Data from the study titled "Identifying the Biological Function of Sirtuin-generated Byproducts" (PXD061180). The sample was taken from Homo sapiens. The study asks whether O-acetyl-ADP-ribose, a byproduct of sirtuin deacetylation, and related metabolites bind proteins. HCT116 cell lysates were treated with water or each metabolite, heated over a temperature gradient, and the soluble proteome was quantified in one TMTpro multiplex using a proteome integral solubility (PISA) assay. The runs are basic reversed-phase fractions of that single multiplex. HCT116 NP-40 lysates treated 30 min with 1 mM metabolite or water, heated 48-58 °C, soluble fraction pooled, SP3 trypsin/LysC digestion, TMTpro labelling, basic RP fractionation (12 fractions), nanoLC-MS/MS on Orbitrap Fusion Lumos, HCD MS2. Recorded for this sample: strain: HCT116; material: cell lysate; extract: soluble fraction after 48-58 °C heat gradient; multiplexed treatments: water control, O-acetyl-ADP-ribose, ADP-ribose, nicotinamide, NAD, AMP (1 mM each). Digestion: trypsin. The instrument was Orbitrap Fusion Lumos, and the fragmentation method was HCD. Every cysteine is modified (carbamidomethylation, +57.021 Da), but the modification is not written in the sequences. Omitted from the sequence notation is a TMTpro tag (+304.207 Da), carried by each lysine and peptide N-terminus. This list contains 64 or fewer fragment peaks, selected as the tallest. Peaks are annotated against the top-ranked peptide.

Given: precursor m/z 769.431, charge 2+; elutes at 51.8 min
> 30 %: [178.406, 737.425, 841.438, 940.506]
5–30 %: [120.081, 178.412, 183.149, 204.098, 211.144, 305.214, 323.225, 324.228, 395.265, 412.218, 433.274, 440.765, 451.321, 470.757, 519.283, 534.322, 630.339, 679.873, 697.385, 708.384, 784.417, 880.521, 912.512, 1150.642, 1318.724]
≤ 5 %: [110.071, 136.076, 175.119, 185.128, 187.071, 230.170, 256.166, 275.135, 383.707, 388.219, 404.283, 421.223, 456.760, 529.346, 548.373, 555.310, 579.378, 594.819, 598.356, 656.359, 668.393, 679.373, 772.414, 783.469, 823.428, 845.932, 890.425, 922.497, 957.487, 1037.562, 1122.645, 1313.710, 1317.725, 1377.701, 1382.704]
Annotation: 204.098 y2, 275.135 y3, 388.219 y4, 598.356 y6, 433.274 b1, 534.322 b2, 697.385 b3, 784.417 b4, 841.438 b5, 940.506 b6, 1037.562 b7, 1150.642 b8, 187.071 y2-17, 737.425 y8-17, 679.373 b3-18, 823.428 b5-18, 922.497 b6-18, 912.512 a6, 1122.645 a8, 183.149 int. PI-28, 185.128 int. IA, 211.144 int. PI, 256.166 int. IAA, 324.228 int. PII, 395.265 int. PIIA, 136.076 imm Y, 305.214 tag ion
Sequences that fit:
1) QTYSGVPIIAAN - 0.99
Modifications: only the fixed ones; Molecular formula: C63[13C]7H113N15[15N]2O21; Calculated monoisotopic mass: 1536.8472 Da; Bond coverage: 10 of 11; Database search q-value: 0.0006; Protein: GMP reductase 2 (GMPR2, Q9P2T1); Residues: 43-54; Observed mass: 1536.847 Da; Cleavage: one end was not made by the enzyme; Stretches of unproven order: A11-N12